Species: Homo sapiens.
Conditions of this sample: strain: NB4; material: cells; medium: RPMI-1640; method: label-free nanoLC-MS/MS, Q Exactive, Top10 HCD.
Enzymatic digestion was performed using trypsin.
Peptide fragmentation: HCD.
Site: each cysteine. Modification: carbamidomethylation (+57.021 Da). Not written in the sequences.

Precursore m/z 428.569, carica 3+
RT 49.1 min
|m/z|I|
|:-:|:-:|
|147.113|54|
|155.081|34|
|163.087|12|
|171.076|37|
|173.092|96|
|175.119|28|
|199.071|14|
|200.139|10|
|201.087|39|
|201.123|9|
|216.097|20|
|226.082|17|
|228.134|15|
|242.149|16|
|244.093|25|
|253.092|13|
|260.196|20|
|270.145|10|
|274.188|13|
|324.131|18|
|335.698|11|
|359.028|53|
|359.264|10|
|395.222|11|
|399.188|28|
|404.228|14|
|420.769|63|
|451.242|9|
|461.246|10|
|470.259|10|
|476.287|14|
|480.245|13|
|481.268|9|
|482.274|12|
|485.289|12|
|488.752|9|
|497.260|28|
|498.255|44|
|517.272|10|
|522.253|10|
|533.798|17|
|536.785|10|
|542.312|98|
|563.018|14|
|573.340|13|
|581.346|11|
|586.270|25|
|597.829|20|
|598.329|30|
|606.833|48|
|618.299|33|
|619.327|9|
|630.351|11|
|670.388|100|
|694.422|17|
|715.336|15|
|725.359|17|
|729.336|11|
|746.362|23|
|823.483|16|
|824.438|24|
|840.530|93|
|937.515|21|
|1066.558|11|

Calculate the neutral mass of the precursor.
Evaluating 3 × (m/z − 1.00728) gives 1282.685 Da.

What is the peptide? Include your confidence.
AENQ(deam)PIRDVLK (probable); else AEN(deam)QPIRDVLK (unlikely)
These differ only in where the modification sits.

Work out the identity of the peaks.
y9²⁺ at 542.312 | a2 at 173.092 | y7 at 840.530 | y7²⁺ at 420.769 | y1 at 147.113 | y10²⁺ at 606.833 | b2 at 201.087 | y10-H2O²⁺ at 597.829 | y2 at 260.196 | int(PIRDVL) at 694.422 | y9-NH3²⁺ at 533.798 | y8-H2O²⁺ at 476.287 | int(PIRD) at 482.274 | y8²⁺ at 485.289 | y3 at 359.264

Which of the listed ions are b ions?
b2.